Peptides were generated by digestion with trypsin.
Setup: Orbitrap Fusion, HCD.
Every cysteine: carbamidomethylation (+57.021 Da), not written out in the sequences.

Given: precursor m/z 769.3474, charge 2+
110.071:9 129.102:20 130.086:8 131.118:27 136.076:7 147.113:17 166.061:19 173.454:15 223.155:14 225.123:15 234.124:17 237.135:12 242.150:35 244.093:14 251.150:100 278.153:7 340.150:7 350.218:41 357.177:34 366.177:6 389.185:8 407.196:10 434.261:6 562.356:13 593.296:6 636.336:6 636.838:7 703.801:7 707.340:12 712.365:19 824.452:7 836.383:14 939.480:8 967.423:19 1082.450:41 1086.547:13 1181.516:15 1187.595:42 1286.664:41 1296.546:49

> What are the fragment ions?
147.11,y1
278.15,y2
407.20,y3
593.30,y5
707.34,y6
836.38,y7
967.42,y8
1082.45,y9
1181.52,y10
1296.55,y11
242.15,b2
357.18,b3
129.10,y1-H2O
130.09,y1-NH3
389.19,y3-H2O
703.80,y12-H2O^2
225.12,b2-NH3
340.15,b3-NH3

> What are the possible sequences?
LQDVDMENSVEMK
Confidence in the match: 99%
Likely also present: LHVTFDFDKSTVK, 2+, precursor 768.91. Ions: b2 251.15, b3 350.22, y4 434.26, y5 562.36, y7 824.45, y8 939.48, y9 1086.55, y10 1187.60, y11 1286.66